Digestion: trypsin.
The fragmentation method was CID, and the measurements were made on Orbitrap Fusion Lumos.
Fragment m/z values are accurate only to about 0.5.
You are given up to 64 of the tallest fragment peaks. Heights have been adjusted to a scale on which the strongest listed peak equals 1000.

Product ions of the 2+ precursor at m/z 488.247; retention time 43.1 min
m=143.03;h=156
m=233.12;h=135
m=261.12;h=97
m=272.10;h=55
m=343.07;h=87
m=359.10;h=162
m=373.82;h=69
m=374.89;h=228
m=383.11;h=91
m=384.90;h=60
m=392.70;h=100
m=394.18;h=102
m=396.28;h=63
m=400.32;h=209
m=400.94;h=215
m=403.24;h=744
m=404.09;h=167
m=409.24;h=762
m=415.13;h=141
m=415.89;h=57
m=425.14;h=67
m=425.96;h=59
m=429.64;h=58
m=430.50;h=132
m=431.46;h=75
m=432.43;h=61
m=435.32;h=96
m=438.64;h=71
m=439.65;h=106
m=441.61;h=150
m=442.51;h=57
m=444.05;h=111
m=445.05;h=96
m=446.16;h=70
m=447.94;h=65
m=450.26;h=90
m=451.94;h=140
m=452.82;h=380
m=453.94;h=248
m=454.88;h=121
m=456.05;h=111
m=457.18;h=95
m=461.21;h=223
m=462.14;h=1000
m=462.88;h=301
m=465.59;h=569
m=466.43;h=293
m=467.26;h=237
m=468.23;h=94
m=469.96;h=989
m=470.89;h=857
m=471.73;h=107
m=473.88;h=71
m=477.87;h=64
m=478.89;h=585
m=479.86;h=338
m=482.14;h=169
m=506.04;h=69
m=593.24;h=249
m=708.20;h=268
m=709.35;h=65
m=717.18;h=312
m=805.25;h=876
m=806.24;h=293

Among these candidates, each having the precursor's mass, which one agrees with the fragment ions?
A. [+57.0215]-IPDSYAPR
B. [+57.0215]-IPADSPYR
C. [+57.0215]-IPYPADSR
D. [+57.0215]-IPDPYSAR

Option: A; peptide: [+57.0215]-IPDSYAPR. Count of matched b and y ions: 9 for A, 5 for B, 5 for C and 6 for D.

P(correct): 0.90
What each peak is: 469.96 b4; 805.25 y7; 403.24 y7^2; 478.89 precursor-H2O^2; 806.24 y7 iso1; 708.20 y6; 593.24 y5; 143.03 a1; 383.11 b3; 343.07 y3; 506.04 y4; 709.35 y6 iso1; 272.10 y2